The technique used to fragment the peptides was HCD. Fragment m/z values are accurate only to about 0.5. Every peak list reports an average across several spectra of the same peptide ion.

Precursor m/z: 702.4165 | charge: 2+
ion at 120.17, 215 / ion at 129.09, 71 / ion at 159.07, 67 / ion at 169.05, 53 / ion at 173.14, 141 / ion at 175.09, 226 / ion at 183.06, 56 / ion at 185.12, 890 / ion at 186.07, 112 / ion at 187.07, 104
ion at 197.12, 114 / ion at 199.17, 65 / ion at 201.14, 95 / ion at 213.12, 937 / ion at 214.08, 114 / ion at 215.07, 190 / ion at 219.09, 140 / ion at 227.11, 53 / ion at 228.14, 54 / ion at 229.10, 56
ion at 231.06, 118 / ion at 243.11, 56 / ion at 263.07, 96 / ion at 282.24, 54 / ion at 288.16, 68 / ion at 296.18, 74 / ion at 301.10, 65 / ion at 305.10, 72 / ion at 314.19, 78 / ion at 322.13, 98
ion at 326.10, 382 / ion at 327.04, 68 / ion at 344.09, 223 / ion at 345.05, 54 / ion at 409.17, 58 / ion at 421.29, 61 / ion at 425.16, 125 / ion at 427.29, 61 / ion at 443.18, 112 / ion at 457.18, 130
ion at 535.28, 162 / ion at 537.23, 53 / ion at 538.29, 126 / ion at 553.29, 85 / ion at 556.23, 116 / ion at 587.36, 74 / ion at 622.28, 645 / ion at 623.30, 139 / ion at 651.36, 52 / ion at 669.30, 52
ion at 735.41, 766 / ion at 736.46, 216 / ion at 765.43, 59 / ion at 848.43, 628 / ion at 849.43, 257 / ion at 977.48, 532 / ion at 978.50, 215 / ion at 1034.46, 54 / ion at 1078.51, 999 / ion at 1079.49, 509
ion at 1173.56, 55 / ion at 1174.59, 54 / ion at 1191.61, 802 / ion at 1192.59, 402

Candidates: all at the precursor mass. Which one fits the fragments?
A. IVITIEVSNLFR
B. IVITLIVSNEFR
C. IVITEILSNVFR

C. Matched b and y ions by option: 10 for A, 8 for B and 16 for C.

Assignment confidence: 99%
Labelled peaks: Imm-F (120.17), y1 (175.09), a2 (185.12), b2 (213.12), y2-NH3 (305.10), y2 (322.13), b3 (326.10), b4-H2O (409.17), y3 (421.29), y7(2+) (425.16), b4 (427.29), y4 (535.28), b5-H2O (538.29), b5 (556.23), y10-H2O(2+) (587.36), y5 (622.28), y5+i (623.30), b6-H2O (651.36), b6 (669.30), y6 (735.41), y6+i (736.46), b7-NH3 (765.43), y7 (848.43), y7+i (849.43), y8 (977.48), y8+i (978.50), y9 (1078.51), y9+i (1079.49), y10-H2O (1173.56), y10 (1191.61), y10+i (1192.59)